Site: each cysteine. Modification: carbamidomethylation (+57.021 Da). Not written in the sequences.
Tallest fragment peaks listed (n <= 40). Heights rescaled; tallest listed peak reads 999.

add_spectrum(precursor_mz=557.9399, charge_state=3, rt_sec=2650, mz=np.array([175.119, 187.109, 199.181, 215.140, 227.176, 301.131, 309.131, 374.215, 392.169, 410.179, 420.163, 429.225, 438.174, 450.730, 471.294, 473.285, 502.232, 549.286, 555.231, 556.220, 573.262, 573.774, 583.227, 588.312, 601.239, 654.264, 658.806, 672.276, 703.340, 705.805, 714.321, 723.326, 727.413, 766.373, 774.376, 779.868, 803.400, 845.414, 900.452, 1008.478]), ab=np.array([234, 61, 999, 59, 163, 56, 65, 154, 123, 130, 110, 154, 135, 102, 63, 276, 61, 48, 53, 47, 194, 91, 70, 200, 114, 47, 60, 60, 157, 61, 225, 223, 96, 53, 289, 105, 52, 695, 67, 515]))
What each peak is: y_1 +R (175.119); y_3 +AQ (374.215); y_4 +V (473.285); y_5 +D (588.312); y_6 +D (703.340); y_7 +A (774.376); y_8 +A (845.414); y_9 +Y (1008.478); y_12^2 +GNH (658.806); y_13^2 +E (723.326); y_14^2 +I (779.868); b_2 +LI (227.176); y_13-H2O^2 (714.321); a_2 (199.181); int(HY) (301.131); int(GNH) (309.131); int(EGNH) (438.174)
Call: LIEGNHYAADDVAQR
Probability correct: 99%
Close rivals: n/a
Modified residues: none | Chemical formula: C71H110N22O25 | Theoretical neutral mass: 1670.8012 Da | Bonds covered: 11 of 14 | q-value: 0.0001 | Neutral mass: 1670.798 Da

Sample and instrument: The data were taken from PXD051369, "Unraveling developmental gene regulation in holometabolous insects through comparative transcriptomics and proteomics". Organism: Bombyx mori. Sample details: material: whole animal; time: pupa, day 3 post-pupation; stage: pupa. Digestion: trypsin. Fragmentation was carried out by HCD, with Orbitrap Exploris 480 as the instrument.